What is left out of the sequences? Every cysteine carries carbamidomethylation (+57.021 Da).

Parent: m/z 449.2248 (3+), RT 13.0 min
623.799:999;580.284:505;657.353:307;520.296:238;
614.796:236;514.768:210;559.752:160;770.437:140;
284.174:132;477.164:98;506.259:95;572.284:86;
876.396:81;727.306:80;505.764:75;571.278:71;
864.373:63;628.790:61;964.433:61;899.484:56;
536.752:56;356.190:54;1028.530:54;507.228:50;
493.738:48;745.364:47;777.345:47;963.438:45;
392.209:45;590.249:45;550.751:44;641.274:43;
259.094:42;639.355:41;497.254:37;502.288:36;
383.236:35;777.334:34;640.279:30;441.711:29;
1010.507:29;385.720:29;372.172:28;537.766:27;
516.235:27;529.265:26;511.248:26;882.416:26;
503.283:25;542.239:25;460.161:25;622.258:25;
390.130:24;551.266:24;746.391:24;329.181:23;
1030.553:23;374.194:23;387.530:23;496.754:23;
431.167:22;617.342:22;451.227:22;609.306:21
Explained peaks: y2 +HK at 284.174; y3 +V at 383.236; y4 +H at 520.296; y5 +H at 657.353; y5 2+ at 329.181; y6 +I at 770.437; y6 2+ at 385.720; y7 +E at 899.484; y8 +E at 1028.530; y8 2+ at 514.768; y9 2+ +M at 580.284; y10 2+ +S at 623.799; b8 at 963.438; y4-H2O at 502.288; y8-H2O at 1010.507; y8-H2O 2+ at 505.764; y8-NH3 2+ at 506.259; y9-H2O 2+ at 571.278; y10-H2O 2+ at 614.796; internal EE at 259.094; internal EEI at 372.172; internal HHV at 374.194; internal MEE at 390.130; internal SMEE at 477.164; internal HHVH at 511.248
Peptide matches: {"VSMEEIHHVHK": "99%"}
Modified residues: none
Elemental formula: C58H92N18O17S
Precursor error: -6.1 ppm
Bond coverage: 9 of 10
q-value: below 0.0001
Observed mass: 1344.653 Da
Order not shown by the fragments: H10-K11

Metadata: This sample is of Flavobacterium sp. F52 origin. The sample: strain: DSM2064 (UW101); material: whole cells; medium: minimal A medium with xyloglucan. Proteins were proteolysed with trypsin. Source instrument: Orbitrap Fusion.